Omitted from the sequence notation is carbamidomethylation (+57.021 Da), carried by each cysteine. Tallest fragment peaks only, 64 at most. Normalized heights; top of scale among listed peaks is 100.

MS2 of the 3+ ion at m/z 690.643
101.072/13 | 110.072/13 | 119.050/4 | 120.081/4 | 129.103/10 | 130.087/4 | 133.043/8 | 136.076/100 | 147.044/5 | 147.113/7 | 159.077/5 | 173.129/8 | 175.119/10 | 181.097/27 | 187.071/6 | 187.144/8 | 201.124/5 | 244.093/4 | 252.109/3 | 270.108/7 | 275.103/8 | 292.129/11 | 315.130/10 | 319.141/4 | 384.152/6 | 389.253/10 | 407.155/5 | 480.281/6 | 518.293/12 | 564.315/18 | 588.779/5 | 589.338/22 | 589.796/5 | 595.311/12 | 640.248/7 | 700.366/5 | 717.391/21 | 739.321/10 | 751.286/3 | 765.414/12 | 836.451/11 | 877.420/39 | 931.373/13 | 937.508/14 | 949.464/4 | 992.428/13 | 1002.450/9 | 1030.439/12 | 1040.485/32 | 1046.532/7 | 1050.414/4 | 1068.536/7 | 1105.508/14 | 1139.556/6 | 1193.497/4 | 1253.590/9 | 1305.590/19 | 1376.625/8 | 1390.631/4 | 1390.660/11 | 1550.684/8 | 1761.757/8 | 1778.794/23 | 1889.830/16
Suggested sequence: YQDLCHNVYCQAETIR
Probability: 99%
Formula: C87H132N26O29S2; Theoretical neutral mass: 2068.9095 Da; Explained intensity: 56%; Bonds covered: 12 of 15; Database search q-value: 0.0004; From protein: Proteasome activator protein PA26 (Tb10.70.3660, Q38BM8); Protein positions: 74-89; Taxon: Trypanosoma brucei; Precursor neutral mass: 2068.907 Da; Order not shown by the fragments: Y1-Q2, Q11-A12, T14-I15
Annotation:
175.119,y1
389.253,y3
518.293,y4
717.391,y6
877.420,y7
1040.485,y8
1139.556,y9
1253.590,y10
1390.660,y11
1550.684,y12
1778.794,y14
292.129,b2
407.155,b3
931.373,b7
1030.439,b8
1193.497,b9
700.366,y6-NH3
1761.757,y14-NH3
1889.830,y15-NH3
275.103,b2-NH3
1002.450,a8
244.093,int(QD)
252.109,int(HN)
101.072,imm Q
110.072,imm H
133.043,imm C(cam)
136.076,imm Y

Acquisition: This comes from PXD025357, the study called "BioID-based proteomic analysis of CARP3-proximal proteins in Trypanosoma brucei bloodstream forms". Organism(s): Trypanosoma brucei. The sample: material: cells; time: bloodstream form. The proteins were cleaved with trypsin. Instrument of acquisition: Q Exactive. Processing: isotope clusters collapsed and converted to charge 1; other peaks left as measured.